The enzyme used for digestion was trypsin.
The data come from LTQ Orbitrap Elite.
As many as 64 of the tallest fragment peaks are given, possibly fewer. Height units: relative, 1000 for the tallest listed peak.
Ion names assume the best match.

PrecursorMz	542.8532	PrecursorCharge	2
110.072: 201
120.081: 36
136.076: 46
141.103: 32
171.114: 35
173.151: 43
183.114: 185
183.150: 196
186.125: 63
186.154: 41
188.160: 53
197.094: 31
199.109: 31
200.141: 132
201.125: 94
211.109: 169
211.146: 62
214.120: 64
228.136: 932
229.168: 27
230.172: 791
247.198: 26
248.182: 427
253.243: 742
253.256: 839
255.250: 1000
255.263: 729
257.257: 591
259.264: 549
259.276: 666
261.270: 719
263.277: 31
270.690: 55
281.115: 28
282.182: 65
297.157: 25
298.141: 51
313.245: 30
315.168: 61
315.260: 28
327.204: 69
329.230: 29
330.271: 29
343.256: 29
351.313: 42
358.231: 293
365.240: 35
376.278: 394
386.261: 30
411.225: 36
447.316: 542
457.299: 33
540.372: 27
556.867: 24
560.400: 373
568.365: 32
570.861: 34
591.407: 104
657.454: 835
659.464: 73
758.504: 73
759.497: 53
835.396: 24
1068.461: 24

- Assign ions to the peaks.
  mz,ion
200.141,a2
211.109,b2-NH3
228.136,b2
230.172,tag ion
282.182,int(PLA)
297.157,int(NVT-H2O)
315.168,int(NVT)
327.204,b3
329.230,y4 2+
376.278,y1
411.225,b4-NH3
447.316,y2
560.400,y3
657.454,y4
758.504,y5

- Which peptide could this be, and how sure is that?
  LNVTPLAK[+229.1629] (secure)